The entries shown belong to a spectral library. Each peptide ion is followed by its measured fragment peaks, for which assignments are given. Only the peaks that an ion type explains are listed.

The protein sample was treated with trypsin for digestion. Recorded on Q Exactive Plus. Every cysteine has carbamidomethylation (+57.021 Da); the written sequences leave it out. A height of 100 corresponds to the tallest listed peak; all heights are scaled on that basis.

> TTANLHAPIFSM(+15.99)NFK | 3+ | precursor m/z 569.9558
mz:120.0808 rel_int:42.2 label:immonium F
mz:129.1018 rel_int:13.5 label:y1-H2O
mz:130.0862 rel_int:100.0 label:y1-NH3
mz:147.1128 rel_int:14.5 label:y1
mz:175.1074 rel_int:58.3 label:a2
mz:181.1079 rel_int:6.8 label:internal HA-CO
mz:183.1491 rel_int:24.2 label:internal PI-CO
mz:185.0919 rel_int:21.2 label:b2-H2O
mz:186.0866 rel_int:12.6 label:internal AN
mz:203.1023 rel_int:30.5 label:b2
mz:209.1027 rel_int:21.0 label:internal HA
mz:211.1439 rel_int:7.9 label:internal PI
mz:251.1499 rel_int:10.7 label:internal LH
mz:256.1287 rel_int:4.0 label:b3-H2O
mz:287.1342 rel_int:7.0 label:internal TAN
mz:294.1799 rel_int:8.7 label:y2
mz:310.6596 rel_int:3.1 label:b6-H2O^2
mz:322.1855 rel_int:8.2 label:internal LHA
mz:358.2126 rel_int:3.4 label:internal PIF
mz:365.1918 rel_int:8.0 label:internal NLH
mz:391.2039 rel_int:3.9 label:y3-NH3
mz:408.2312 rel_int:25.2 label:y3
mz:436.2299 rel_int:30.2 label:internal ANLH
mz:496.1831 rel_int:2.9 label:internal FSM(+15.99)N
mz:555.2619 rel_int:7.0 label:y4
mz:578.2939 rel_int:17.1 label:y5-CH4SO
mz:604.3038 rel_int:3.3 label:y10^2
mz:620.3143 rel_int:3.7 label:b6-H2O
mz:638.3278 rel_int:3.0 label:b6
mz:642.2904 rel_int:27.6 label:y5
mz:691.3511 rel_int:2.9 label:b7-H2O
mz:709.3600 rel_int:12.7 label:b7
mz:725.3615 rel_int:32.6 label:y6-CH4SO
mz:789.3604 rel_int:38.4 label:y6
mz:902.4464 rel_int:8.3 label:y7
mz:919.4814 rel_int:7.1 label:b9
mz:935.4969 rel_int:57.5 label:y8-CH4SO
mz:999.4935 rel_int:50.3 label:y8
mz:1006.5369 rel_int:22.1 label:y9-CH4SO
mz:1070.5247 rel_int:20.0 label:y9
mz:1143.5920 rel_int:7.3 label:y10-CH4SO
Assignment confidence: 99%

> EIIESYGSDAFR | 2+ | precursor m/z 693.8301
mz:120.0807 rel_int:24.7 label:immonium F
mz:175.1184 rel_int:22.0 label:y1
mz:215.1384 rel_int:100.0 label:a2
mz:243.1338 rel_int:48.8 label:b2
mz:393.2234 rel_int:16.6 label:y3
mz:652.3007 rel_int:27.6 label:y6
mz:815.3672 rel_int:18.8 label:y7
mz:902.3949 rel_int:75.5 label:y8
mz:1031.4398 rel_int:66.3 label:y9
mz:1144.5248 rel_int:19.9 label:y10
Assignment confidence: 99%